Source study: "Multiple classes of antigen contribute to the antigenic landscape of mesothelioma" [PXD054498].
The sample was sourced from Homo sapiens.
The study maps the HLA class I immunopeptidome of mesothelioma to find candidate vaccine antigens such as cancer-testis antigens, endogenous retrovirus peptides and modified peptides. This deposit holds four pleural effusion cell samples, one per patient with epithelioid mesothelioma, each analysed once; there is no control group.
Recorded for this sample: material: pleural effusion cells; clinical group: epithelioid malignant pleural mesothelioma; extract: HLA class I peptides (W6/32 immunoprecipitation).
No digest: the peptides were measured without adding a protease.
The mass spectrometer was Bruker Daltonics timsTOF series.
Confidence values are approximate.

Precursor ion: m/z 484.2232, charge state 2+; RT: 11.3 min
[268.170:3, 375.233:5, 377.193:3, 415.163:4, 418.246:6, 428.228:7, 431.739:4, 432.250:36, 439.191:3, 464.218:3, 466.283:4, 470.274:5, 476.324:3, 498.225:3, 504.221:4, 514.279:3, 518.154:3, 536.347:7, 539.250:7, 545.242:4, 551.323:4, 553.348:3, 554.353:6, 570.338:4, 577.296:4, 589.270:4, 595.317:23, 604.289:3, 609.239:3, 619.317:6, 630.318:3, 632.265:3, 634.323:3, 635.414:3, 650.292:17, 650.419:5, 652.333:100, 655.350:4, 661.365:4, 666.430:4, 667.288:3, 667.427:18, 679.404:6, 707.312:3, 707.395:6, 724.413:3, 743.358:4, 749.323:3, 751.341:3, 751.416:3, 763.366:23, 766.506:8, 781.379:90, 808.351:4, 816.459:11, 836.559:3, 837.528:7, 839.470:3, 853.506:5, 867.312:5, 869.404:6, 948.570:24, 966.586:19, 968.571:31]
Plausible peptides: {"GEEGYGRSL": "99%"}
Elemental formula: C40H62N12O16
Precursor error: -9.1 ppm
Intensity explained: 48%
Backbone bonds with an ion: 6 of 8
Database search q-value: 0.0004
Protein match: Anaphase-promoting complex subunit 5 (ANAPC5, Q9UJX4)
Residues the ladder does not order: G1-E2, S8-L9
Matched peaks: [(375.233, "y3"), (432.250, "y4"), (595.317, "y5"), (652.333, "y6"), (781.379, "y7"), (749.323, "b7"), (577.296, "y5-H2O"), (634.323, "y6-H2O"), (763.366, "y7-H2O"), (377.193, "int(YGR)"), (464.218, "int(YGRS)")]